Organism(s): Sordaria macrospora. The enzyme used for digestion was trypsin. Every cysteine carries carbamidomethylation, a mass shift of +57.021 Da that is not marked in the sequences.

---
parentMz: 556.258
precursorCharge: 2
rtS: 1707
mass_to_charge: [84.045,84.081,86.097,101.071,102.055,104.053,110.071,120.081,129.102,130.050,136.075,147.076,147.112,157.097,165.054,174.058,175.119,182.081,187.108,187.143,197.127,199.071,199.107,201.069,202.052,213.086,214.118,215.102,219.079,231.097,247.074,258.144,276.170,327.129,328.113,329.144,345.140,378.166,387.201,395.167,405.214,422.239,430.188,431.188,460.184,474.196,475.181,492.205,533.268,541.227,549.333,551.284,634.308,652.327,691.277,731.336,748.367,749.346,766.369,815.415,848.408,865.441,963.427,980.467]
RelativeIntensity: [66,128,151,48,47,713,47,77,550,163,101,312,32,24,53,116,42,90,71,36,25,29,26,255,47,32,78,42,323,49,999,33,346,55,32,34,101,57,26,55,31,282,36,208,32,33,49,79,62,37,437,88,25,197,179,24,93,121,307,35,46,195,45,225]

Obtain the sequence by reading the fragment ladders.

Neutral precursor mass: 1110.501 Da, from m/z 556.258 at charge 2+.

Take water plus a proton (19.018) as the start and read the y series from the C-terminus:
y1 147.076: +128.058 = Q
y3 422.239: +275.163 = possibly F + K
y4 551.284: +129.045 = E
y5 652.327: +101.043 = T
y6 766.369: +114.042 = N
y7 865.441: +99.072 = V
y8 980.467: +115.026 = D
Gap between the last y ion and the whole peptide (MH+): 131.04 = M

The b series is read from the N-terminus and starts from a proton (1.007):
b2 247.074: +246.067 = possibly D + M
b4 460.184: +213.110 = possibly G + R, or N + V

Putting the steps together: MDVNTE[gap 275.163]Q. This is not a full sequence.

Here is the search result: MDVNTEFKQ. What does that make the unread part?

275.163: FK, 275.163 by calculation
Whole peptide: calculated 1110.502 Da, measured 1110.501.

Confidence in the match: 99%
Matched peaks: [(84.05, "immonium E-H2O"), (84.08, "immonium K-NH3"), (101.07, "immonium Q"), (102.06, "immonium E"), (104.05, "immonium M"), (120.08, "immonium F"), (130.05, "y1-NH3"), (147.08, "y1"), (187.11, "internal-DV-CO"), (213.09, "internal-TE-H2O"), (214.12, "internal-VN"), (215.10, "internal-DV"), (219.08, "a2"), (231.10, "internal-TE"), (247.07, "b2"), (258.14, "y2-NH3"), (276.17, "internal-FK"), (327.13, "internal-NTE-H2O"), (329.14, "internal-DVN"), (345.14, "internal-NTE"), (378.17, "internal-TEF"), (405.21, "y3-NH3"), (422.24, "y3"), (460.18, "b4"), (492.21, "internal-NTEF"), (533.27, "y4-H2O"), (551.28, "y4"), (652.33, "y5"), (748.37, "y6-H2O"), (749.35, "y6-NH3"), (766.37, "y6"), (848.41, "y7-NH3"), (865.44, "y7"), (980.47, "y8")]